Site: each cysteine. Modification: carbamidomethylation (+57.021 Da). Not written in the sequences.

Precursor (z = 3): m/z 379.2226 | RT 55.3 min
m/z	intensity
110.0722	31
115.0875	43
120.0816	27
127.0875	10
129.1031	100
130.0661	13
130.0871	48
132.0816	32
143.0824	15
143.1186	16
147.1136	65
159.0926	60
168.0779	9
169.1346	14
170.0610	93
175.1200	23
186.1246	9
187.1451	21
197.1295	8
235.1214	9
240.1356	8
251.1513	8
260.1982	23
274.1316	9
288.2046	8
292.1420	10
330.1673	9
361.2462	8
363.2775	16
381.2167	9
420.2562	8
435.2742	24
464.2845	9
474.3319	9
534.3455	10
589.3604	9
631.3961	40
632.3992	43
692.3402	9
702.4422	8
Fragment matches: [(110.0722, "immonium H"), (115.0875, "a2"), (129.1031, "y1-H2O"), (130.0871, "y1-NH3"), (143.0824, "b2"), (147.1136, "y1"), (187.1451, "y3++"), (260.1982, "y2"), (292.1420, "int. GPH"), (330.1673, "int. IDT"), (420.2562, "y7++"), (474.3319, "y4"), (589.3604, "y5"), (702.4422, "y6")]
Possible peptides:
#1 AAGPHIDTLIK 0.99
PTMs: none
Calculated monoisotopic mass: 1134.6397 Da
Precursor error: +5.5 ppm

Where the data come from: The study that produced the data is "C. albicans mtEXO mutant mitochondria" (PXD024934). organism=Candida albicans. The sample: material: isolated mitochondria; extract: FASP trypsin digest. Protease for the digest: trypsin. Instrument used: LTQ Orbitrap Elite. Fragmentation used: HCD.